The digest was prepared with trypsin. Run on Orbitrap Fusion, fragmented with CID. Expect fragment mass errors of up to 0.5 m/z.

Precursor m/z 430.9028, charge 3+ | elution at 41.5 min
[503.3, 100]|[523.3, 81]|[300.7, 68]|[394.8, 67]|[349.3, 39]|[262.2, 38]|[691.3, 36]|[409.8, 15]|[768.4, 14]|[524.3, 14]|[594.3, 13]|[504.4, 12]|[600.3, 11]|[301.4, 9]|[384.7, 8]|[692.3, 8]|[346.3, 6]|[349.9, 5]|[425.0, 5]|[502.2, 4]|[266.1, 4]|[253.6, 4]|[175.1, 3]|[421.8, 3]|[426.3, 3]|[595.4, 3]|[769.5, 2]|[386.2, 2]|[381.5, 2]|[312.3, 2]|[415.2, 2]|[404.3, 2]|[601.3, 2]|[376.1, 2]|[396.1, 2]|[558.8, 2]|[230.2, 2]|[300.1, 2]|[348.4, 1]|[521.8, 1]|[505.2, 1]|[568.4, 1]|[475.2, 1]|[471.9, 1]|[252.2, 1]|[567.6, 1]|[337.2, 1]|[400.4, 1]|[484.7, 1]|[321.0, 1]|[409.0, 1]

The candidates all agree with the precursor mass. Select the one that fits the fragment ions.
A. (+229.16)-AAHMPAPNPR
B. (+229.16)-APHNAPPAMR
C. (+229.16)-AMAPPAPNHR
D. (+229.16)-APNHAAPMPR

C; (+229.16)-AMAPPAPNHR.

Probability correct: 99%
Peak assignments: 503.3 (b3); 523.3 (y4); 300.7 (b4^2); 394.8 (y7^2); 349.3 (b5^2); 262.2 (y4^2); 691.3 (y6); 768.4 (b6); 524.3 (y4 iso1); 594.3 (y5); 504.4 (b3 iso1); 600.3 (b4); 384.7 (b6^2); 692.3 (y6 iso1); 346.3 (y6^2); 175.1 (y1); 426.3 (y3); 595.4 (y5 iso1); 769.5 (b6 iso1); 312.3 (y2); 601.3 (b4 iso1)